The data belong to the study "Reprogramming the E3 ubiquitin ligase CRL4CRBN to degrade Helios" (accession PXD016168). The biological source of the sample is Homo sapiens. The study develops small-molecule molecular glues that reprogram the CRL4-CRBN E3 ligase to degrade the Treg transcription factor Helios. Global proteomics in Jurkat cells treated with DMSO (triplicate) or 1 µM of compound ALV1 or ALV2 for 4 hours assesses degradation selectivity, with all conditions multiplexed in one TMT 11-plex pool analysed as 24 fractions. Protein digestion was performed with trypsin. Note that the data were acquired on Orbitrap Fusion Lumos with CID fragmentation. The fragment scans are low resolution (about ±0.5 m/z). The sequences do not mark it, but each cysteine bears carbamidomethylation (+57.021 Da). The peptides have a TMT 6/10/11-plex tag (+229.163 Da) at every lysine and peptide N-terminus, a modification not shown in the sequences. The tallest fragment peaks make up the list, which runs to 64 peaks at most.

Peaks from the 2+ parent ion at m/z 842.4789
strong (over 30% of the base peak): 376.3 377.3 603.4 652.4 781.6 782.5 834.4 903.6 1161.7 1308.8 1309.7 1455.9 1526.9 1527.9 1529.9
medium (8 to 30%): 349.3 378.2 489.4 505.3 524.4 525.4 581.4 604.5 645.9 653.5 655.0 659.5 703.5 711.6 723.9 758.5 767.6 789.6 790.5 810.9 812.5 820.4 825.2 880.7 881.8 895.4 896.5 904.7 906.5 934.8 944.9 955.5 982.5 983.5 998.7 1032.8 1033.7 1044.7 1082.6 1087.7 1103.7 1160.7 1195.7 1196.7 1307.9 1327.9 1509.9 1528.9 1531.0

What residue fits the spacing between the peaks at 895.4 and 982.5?
The residue matching the gap of 87.1 is serine (S), residue mass 87.0.

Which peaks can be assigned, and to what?
a(1): 349.3
y(1): 376.3
y(2): 489.4
b(2): 524.4
b(3): 581.4
y(3): 603.4
b(4): 652.4
b(4) isotope: 653.5
b(5): 781.6
y(5): 789.6
parent-NH3 2+: 834.4
b(6): 895.4
y(6): 903.6
b(7): 982.5
y(7): 1032.8
y(8): 1103.7
y(9): 1160.7
b(9): 1195.7
y(10): 1307.9
b(10): 1308.8
b(10) isotope: 1309.7

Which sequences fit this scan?
FFGAENSVNLK (99%)

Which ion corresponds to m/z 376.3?
The ion y(1) gives the peak at m/z 376.3; it corresponds to the last residue (K), charge 1+.

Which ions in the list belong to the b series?
b2, b3, b4, b5, b6, b7, b9 and b10.

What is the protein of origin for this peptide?
Phytanoyl-CoA dioxygenase, peroxisomal (PHYH, O14832), residues 311 to 321.